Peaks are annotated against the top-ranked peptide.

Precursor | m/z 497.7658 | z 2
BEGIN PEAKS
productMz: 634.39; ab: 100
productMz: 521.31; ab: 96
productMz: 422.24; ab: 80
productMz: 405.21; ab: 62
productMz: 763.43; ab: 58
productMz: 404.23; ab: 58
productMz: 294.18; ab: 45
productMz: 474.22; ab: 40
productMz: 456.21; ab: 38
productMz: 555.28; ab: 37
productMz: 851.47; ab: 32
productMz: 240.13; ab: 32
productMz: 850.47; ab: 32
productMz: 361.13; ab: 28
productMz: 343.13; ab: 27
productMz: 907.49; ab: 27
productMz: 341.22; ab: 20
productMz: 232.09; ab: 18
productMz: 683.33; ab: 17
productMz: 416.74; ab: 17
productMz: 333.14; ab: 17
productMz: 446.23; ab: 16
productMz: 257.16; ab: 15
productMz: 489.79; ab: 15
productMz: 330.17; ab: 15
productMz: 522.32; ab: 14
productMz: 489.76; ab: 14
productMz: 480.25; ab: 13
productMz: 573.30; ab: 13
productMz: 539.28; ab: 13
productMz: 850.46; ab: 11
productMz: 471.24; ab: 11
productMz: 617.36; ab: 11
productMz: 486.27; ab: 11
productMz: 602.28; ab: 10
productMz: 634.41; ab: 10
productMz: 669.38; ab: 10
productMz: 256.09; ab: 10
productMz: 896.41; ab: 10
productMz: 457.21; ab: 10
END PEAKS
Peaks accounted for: [(634.39, "y5"), (521.31, "y4"), (422.24, "y3"), (405.21, "y3-NH3"), (763.43, "y6"), (404.23, "y3-H2O"), (294.18, "y2"), (474.22, "b5"), (456.21, "b5-H2O"), (555.28, "b6-H2O"), (851.47, "y7 isotope"), (850.47, "y7"), (361.13, "b4"), (343.13, "b4-H2O"), (907.49, "y8"), (341.22, "int LVQ"), (232.09, "b3"), (683.33, "b7-H2O"), (416.74, "y7-H2O^2"), (446.23, "a5"), (330.17, "int SEL"), (617.36, "y5-NH3")]
Best match: SGSELVQKF (99%)
Modified residues: none | Elemental formula: C44H71N11O15 | From protein: 26S proteasome regulatory subunit 8 (Psmc5, P62196) | Protein positions: 215-223 | Taxon: Mus musculus | Measured neutral mass: 993.517 Da | Order taken from the database: K8-F9

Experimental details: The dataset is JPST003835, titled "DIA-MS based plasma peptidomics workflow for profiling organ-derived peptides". Origin (species): Mus musculus. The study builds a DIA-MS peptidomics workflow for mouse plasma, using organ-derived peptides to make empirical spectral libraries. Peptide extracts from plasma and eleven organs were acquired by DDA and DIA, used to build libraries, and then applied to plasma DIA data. The sample: material: plasma; extract: endogenous peptide extract. The peptides were not produced by a protease digestion step. Instrument: timsTOF HT.